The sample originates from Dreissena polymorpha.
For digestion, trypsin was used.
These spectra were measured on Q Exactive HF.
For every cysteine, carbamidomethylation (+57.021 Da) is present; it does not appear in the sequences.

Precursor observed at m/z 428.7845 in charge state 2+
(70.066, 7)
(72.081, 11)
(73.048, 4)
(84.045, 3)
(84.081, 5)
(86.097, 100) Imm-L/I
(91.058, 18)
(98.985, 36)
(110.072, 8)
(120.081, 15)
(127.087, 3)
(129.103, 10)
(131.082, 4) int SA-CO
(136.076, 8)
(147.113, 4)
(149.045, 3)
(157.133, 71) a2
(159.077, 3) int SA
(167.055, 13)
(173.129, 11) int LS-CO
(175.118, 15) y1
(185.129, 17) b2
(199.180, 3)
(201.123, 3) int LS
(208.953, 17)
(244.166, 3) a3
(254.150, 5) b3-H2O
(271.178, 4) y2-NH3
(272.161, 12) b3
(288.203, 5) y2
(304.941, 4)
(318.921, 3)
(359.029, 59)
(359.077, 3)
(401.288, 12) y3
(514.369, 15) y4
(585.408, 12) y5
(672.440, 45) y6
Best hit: ALSAIILR
Probability: 99%
Molecular formula: C39H73N11O10
Precursor error: +0.3 ppm
Share of listed intensity explained: 59%
Bonds covered: 6 of 7
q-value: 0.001
Residues the ladder does not order: A1-L2